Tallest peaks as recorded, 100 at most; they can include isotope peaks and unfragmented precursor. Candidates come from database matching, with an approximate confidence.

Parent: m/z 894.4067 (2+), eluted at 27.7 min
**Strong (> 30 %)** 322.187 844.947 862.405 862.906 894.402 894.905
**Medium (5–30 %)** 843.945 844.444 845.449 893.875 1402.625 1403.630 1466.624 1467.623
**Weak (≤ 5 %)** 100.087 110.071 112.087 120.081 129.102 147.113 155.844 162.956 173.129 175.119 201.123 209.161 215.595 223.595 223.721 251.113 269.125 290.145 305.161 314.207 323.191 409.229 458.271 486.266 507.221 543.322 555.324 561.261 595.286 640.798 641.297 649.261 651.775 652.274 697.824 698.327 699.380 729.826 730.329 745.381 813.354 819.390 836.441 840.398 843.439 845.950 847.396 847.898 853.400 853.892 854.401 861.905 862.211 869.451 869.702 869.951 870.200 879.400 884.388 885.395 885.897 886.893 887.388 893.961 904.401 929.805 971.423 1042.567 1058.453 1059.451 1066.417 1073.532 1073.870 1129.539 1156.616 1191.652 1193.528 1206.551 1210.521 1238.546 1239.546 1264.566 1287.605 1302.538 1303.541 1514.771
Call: SLERPM(+15.99)SSASMASDFR, 85%; other, 15%
Mods: oxidation on M6; Molecular formula: C72H118N22O27S2; Theoretical neutral mass: 1786.7978 Da; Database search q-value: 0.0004; Taxon: Homo sapiens; Precursor neutral mass: 1786.799 Da; Stretches of unproven order: S1-L2, P5-M6, S10-M11, S13-D14
Fragment assignments:
* 175.119 = y1
* 322.187 = y2
* 595.286 = y5
* 813.354 = y7
* 884.388 = y8
* 971.423 = y9
* 1058.453 = y10
* 1302.538 = y12
* 651.775 = y12^2
* 729.826 = y13^2
* 201.123 = b2
* 486.266 = b4
* 1193.528 = b11
* 1264.566 = b12
* 1466.624 = b14
* 305.161 = y2-NH3
* 507.221 = y4-NH3
* 1238.546 = y12-CH4SO
* 697.824 = y13-CH4SO^2
* 1287.605 = b13-CH4SO
* 1402.625 = b14-CH4SO
* 173.129 = a2
* 458.271 = a4
* 862.405 = p-CH4SO^2
* 885.395 = p-H2O^2
* 894.402 = p^2
* 112.087 = imm. R-NH3
* 120.081 = imm. F
* 323.191 = y2 13C
* 652.274 = y12^2 13C
* 698.327 = y13-CH4SO^2 13C
* 730.329 = y13^2 13C
* 862.906 = p-CH4SO^2 13C
* 885.897 = p-H2O^2 13C
* 894.905 = p^2 13C
* 1059.451 = y10 13C
* 1239.546 = y12-CH4SO 13C
* 1303.541 = y12 13C
* 1403.630 = b14-CH4SO 13C
* 1467.623 = b14 13C

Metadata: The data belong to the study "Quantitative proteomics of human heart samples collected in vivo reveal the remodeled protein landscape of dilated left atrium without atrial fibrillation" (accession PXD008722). The sample was sourced from Homo sapiens. Recorded for this sample: material: right atrium biopsy; clinical group: mitral valve regurgitation; fraction: 10. Digestion protease: trypsin. Precursors were fragmented using HCD; instrument: Q Exactive.